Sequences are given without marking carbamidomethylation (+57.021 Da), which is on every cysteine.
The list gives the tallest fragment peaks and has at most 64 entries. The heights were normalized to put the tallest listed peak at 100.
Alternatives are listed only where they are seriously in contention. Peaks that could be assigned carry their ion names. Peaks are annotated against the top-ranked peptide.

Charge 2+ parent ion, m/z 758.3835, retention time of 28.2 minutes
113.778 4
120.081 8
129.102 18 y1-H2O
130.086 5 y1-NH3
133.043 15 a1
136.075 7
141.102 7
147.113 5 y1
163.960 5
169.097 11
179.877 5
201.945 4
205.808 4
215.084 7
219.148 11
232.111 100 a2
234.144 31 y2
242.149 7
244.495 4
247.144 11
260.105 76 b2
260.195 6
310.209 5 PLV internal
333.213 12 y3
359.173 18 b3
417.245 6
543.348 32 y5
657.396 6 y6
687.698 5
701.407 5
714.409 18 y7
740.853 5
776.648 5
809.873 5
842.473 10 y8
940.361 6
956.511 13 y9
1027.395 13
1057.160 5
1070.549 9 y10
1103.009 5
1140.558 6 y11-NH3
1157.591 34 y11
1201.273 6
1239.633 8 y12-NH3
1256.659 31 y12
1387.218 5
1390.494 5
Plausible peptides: {"CVVSNNQGNPLVSK": 0.99}
Mods: only the fixed ones; Mass error: +0.9 ppm; Explained intensity: 72%; Protein match: Fibronectin type III domain-containing protein-like (LOC116286544, A0A6P8GZP3); Position in protein: 325-338; Observed mass: 1514.752 Da

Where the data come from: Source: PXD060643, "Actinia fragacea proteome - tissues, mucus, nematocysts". Sample origin: Actinia fragacea. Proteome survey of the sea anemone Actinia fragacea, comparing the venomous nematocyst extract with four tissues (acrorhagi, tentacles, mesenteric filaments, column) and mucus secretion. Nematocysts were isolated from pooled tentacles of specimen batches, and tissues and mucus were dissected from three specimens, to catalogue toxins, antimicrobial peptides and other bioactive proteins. The sample: extract: SDT buffer protein extract, trypsin digest. Protein digestion was performed with trypsin. The experiment used Q Exactive HF as its mass spectrometer.